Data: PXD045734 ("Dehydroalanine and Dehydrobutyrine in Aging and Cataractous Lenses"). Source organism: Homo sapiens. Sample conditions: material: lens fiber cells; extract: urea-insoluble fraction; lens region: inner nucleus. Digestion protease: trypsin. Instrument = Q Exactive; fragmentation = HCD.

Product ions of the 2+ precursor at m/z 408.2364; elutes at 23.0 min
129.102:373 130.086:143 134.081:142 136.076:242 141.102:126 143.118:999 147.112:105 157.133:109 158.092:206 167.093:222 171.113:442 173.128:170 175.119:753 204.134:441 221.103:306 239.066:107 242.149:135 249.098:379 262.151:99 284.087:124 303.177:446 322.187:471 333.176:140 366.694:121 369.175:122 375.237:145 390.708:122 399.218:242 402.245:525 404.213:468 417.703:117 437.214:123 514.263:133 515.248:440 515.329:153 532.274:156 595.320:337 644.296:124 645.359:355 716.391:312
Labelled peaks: 147.11 y1, 333.18 y2, 404.21 y3, 532.27 y4, 645.36 y5, 716.39 y6, 171.11 b2, 129.10 y1-H2O, 130.09 y1-NH3, 514.26 y4-H2O, 515.25 y4-NH3, 143.12 a2
Suggested sequence: VALQAE[Carbamidomethyl]K
Conf.: likely, 75%
Next best: none
Measured neutral mass: 814.458 Da